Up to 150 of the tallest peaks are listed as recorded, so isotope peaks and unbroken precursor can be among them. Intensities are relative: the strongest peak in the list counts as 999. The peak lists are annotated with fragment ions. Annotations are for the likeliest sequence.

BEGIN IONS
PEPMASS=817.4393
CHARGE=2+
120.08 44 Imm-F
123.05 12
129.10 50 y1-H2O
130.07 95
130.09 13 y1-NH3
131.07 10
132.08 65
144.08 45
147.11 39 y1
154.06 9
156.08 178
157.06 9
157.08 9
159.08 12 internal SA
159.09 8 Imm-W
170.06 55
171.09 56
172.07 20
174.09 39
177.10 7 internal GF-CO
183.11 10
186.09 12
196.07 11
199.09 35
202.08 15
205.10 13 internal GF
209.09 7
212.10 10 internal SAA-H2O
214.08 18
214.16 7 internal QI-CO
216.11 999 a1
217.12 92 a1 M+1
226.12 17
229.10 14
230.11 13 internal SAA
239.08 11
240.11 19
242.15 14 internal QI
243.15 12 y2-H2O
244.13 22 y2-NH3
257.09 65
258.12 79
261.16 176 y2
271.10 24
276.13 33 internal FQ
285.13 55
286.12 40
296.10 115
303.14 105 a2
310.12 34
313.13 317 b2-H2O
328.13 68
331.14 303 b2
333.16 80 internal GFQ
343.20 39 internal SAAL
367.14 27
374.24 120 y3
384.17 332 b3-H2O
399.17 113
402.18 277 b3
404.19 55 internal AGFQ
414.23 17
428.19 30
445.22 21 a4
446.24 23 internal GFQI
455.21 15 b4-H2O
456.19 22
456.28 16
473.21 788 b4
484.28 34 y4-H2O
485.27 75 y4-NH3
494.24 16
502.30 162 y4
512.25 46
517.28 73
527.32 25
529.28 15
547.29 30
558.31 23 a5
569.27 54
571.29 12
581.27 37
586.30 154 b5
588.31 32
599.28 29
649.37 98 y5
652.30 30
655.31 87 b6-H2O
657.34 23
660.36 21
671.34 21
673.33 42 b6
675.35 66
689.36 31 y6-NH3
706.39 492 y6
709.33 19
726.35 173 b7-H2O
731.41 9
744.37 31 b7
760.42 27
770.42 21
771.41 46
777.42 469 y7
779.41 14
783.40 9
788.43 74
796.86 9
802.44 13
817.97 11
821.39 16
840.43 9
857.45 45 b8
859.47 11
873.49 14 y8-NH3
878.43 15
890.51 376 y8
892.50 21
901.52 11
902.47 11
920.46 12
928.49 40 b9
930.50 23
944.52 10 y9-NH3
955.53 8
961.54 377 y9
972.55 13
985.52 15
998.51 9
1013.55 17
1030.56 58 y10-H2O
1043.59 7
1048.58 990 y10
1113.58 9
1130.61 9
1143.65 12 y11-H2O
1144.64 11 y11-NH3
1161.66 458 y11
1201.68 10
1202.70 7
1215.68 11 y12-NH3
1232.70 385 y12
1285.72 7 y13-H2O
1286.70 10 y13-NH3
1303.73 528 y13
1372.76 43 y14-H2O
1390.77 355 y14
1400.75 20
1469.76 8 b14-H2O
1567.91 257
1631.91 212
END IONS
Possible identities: {"[Carbamidomethyl]-WSAALSALAGFQINK": "85%"}
Mass error: +1.0 ppm | Cleavages seen: 14 of 14 | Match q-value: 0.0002 | Taxon: Flavobacterium johnsoniae | Order not shown by the fragments: none

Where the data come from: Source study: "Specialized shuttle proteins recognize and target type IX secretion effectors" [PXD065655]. Sample origin: Flavobacterium johnsoniae. Sample details: strain: CJ1827 (streptomycin-resistant derivative of ATCC 17061); material: cell lysate; medium: Casitone Yeast Extract (CYE); extract: anti-GFP co-immunoprecipitation after DSSO cross-linking. Protease used: trypsin. MS/MS acquired on Q Exactive Plus. The software merged each recognised isotope cluster into one peak at charge 1.